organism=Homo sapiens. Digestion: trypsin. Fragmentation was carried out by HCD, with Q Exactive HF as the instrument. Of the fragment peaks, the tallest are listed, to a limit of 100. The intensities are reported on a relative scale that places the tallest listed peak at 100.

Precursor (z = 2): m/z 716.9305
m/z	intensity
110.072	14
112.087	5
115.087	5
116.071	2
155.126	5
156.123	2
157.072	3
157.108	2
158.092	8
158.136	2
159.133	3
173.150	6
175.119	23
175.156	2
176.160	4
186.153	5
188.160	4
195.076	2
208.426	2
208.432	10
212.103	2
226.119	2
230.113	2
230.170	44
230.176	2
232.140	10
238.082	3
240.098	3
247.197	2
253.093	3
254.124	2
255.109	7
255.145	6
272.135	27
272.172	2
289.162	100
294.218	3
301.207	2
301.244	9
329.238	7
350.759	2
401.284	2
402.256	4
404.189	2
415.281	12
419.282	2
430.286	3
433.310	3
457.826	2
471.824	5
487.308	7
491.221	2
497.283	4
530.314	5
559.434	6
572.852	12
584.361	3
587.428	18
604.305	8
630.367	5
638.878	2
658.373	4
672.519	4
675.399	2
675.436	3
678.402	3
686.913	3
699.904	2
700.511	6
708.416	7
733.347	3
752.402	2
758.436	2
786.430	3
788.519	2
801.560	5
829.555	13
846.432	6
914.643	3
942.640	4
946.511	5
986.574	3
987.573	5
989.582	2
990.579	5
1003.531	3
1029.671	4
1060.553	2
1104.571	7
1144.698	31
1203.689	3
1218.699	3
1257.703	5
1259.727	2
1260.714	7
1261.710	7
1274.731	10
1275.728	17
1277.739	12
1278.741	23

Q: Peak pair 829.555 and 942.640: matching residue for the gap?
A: The spacing of 113.085 matches leucine or isoleucine (L/I), whose residue mass is 113.084.

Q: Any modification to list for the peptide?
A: Yes. The peptide carries the following: a TMT 6/10/11-plex tag on the N-terminus and a TMT 6/10/11-plex tag on K1.

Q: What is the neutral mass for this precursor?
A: 1431.846 Da = 2 × (m/z − 1.00728).

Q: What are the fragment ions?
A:
| m/z | ion |
|---|---|
| 175.119 | y1 +R |
| 289.162 | y2 +N |
| 404.189 | y3 +D |
| 491.221 | y4 +S |
| 604.305 | y5 +L |
| 733.347 | y6 +E |
| 846.432 | y7 +L |
| 587.428 | b1 +[TMT6plex]-K[TMT6plex] |
| 700.511 | b2 +L |
| 829.555 | b3 +E |
| 942.640 | b4 +L |
| 471.824 | b4^2+ |
| 1029.671 | b5 +S |
| 1144.698 | b6 +D |
| 572.852 | b6^2+ |
| 157.108 | y1-H2O |
| 158.092 | y1-NH3 |
| 272.135 | y2-NH3 |
| 559.434 | a1 |
| 672.519 | a2 |
| 801.560 | a3 |
| 914.643 | a4 |
| 708.416 | parent-NH3^2+ |
| 112.087 | imm R-NH3 |
| 230.170 | cleaved tag |

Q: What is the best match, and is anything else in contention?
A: [TMT6plex]-K[TMT6plex]LELSDNR
Match confidence: very strong, 99%
Runners-up: none found

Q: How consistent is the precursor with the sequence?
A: theoretical_mz=716.9298; error=+0.9 ppm.